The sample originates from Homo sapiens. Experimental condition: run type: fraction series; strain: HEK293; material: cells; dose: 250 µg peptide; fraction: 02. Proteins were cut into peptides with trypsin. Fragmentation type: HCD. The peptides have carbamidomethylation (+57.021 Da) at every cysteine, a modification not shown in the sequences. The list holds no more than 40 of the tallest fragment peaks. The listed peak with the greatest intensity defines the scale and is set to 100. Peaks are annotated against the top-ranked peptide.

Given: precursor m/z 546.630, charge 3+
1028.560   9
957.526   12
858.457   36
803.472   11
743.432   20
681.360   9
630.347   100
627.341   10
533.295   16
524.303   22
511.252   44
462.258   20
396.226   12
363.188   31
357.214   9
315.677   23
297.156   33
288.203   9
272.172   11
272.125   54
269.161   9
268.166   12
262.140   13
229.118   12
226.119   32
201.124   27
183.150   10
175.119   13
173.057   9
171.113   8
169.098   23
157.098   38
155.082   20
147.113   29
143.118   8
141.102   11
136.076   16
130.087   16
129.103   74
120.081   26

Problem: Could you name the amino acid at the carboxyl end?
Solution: It is lysine (K).

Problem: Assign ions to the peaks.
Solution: {"147.113": "y(1)+ +K", "363.188": "y(3)+ +SE", "462.258": "y(4)+ +V", "533.295": "y(5)+ +A", "630.347": "y(6)+ +P", "315.677": "y(6)++", "743.432": "y(7)+ +L", "858.457": "y(8)+ +D", "957.526": "y(9)+ +V", "1028.560": "y(10)+ +A", "627.341": "y(13)++ +PGA", "157.098": "b(2)+ +GV", "272.125": "b(3)+ +N[Deamidated]", "681.360": "b(8)+", "130.087": "y(1)-NH3+", "129.103": "a(2)+", "141.102": "internal-PA-CO", "143.118": "internal-AV-CO", "155.082": "internal-PG", "169.098": "internal-PA", "171.113": "internal-AV", "201.124": "internal-N[Deamidated]L-CO", "226.119": "internal-PGA", "229.118": "internal-N[Deamidated]L", "268.166": "internal-LPG", "297.156": "internal-PGAA", "396.226": "internal-PGAAV", "511.252": "internal-PGAAVD"}

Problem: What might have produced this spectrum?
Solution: GVN[Deamidated]LPGAAVDLPAVSEK, 99%